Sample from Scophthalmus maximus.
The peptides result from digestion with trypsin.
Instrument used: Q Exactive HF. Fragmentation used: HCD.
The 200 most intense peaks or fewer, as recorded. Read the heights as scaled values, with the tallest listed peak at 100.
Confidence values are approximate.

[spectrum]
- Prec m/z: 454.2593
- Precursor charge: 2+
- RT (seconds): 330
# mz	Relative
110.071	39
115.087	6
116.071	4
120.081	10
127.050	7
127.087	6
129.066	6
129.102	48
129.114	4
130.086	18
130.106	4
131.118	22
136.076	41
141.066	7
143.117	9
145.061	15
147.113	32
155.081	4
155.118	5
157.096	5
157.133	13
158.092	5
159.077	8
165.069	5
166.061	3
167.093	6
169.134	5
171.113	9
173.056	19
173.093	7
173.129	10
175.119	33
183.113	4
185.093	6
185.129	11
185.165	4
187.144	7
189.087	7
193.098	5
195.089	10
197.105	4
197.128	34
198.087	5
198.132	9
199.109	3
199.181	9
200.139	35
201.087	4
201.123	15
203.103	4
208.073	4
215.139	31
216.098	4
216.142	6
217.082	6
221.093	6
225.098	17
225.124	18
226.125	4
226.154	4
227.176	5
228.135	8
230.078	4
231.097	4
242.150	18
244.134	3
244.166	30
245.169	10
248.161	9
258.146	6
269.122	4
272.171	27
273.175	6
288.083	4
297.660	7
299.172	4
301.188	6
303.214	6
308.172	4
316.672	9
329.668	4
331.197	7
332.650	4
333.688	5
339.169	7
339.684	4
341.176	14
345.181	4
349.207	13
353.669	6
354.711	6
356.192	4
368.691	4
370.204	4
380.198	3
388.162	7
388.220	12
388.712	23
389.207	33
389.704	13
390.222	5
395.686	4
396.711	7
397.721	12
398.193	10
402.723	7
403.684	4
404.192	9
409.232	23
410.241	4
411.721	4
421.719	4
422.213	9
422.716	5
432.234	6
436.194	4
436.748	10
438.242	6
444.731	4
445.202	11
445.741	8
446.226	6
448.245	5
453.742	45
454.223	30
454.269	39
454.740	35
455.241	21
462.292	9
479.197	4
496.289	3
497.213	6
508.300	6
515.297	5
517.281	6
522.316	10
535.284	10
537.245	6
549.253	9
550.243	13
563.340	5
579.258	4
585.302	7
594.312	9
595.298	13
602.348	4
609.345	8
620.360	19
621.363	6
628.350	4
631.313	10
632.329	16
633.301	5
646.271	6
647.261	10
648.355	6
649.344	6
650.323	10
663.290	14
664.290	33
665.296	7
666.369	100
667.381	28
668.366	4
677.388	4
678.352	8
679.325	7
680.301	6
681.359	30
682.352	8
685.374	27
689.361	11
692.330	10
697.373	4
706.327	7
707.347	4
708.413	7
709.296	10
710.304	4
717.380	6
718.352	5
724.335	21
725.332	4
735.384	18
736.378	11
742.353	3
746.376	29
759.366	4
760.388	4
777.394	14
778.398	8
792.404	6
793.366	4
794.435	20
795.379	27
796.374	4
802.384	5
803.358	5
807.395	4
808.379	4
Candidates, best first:
- IQGTVHPR (99%)
Modified residues: none
Monoisotopic mass: 906.5035 Da
Error: +0.5 ppm
Bonds covered: 7 of 7
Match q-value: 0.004
Measured neutral mass: 906.504 Da
Fragment ions: y1+ = 175.119; y2+ = 272.171; y3+ = 409.232; y4+ = 508.300; y5+ = 609.345; y6+ = 666.369; y6++ = 333.688; y7+ = 794.435; y7++ = 397.721; b2+ = 242.150; b3+ = 299.172; y1-NH3+ = 158.092; y6-H2O+ = 648.355; y6-NH3+ = 649.344; y7-NH3+ = 777.394; y7-H2O++ = 388.712; y7-NH3++ = 389.207; b2-NH3+ = 225.124; parent-NH3++ = 445.741; int(GTV) = 258.146; immonium H = 110.071; immonium R = 129.114; b2-NH3+ 13C = 226.125; y2+ 13C = 273.175; y7-NH3+ 13C = 778.398